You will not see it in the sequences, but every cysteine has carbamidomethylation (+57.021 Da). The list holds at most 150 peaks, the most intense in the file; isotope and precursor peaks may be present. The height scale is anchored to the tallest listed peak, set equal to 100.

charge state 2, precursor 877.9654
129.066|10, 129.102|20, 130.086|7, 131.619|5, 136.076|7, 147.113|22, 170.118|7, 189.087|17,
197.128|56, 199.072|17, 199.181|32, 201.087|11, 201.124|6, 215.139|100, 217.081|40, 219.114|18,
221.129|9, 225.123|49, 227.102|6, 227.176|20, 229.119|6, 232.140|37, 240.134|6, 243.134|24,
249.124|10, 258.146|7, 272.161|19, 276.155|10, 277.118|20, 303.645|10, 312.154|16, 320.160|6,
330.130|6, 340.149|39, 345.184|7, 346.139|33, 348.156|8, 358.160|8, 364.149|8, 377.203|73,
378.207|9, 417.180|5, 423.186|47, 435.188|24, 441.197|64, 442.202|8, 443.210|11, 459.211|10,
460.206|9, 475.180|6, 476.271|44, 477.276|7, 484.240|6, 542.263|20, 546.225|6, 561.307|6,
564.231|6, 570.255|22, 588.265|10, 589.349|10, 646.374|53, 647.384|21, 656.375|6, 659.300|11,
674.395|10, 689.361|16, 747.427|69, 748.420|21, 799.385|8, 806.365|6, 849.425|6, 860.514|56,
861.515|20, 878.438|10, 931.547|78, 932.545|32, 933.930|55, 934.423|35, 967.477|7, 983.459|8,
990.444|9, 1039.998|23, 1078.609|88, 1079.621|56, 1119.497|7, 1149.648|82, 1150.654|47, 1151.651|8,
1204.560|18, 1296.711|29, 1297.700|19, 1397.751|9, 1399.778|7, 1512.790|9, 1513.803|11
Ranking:
  EIDTFAFALTGLVTEK (99%)
Calculated monoisotopic mass: 1753.9138 Da
Intensity explained: 67%
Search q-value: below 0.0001
Protein: Phenylalanine--tRNA ligase beta subunit (pheT, Q8CWX2)
Residues: 595-610
Organism: Streptococcus mutans
Peaks accounted for: y1 = 147.113, y2 = 276.155, y3 = 377.203, y4 = 476.271, y5 = 589.349, y6 = 646.374, y7 = 747.427, y8 = 860.514, y9 = 931.547, y10 = 1078.609, y11 = 1149.648, y12 = 1296.711, y13 = 1397.751, y14 = 1512.790, b2 = 243.134, b3 = 358.160, b4 = 459.211, y1-H2O = 129.102, y1-NH3 = 130.086, y2-H2O = 258.146, b2-H2O = 225.123, b3-H2O = 340.149, b4-H2O = 441.197, b5-H2O = 588.265, b6-H2O = 659.300, b7-H2O = 806.365, a2 = 215.139, DT-CO internal = 189.087, DT-H2O internal = 199.072, VT internal = 201.124, DT internal = 217.081, FA internal = 219.114, TF-CO internal = 221.129, ID internal = 229.119, TF internal = 249.124, LTG internal = 272.161, TFA internal = 320.160, DTF-H2O internal = 346.139, DTF internal = 364.149, DTFA internal = 435.188, y3 M+1 = 378.207, b4-H2O M+1 = 442.202, y4 M+1 = 477.276, y8 M+1 = 861.515, y9 M+1 = 932.545, y10 M+1 = 1079.621, y11 M+1 = 1150.654, y11 M+2 = 1151.651, y14 M+1 = 1513.803

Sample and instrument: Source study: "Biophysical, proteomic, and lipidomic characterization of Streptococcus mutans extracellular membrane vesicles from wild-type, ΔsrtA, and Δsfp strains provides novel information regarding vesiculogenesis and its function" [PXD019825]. The sample was sourced from Streptococcus mutans serotype C. The sample: material: cytoplasmic membrane; medium: Terleckyj defined medium; genotype: srtA deletion. Protease used: trypsin. Data acquired on Q Exactive HF.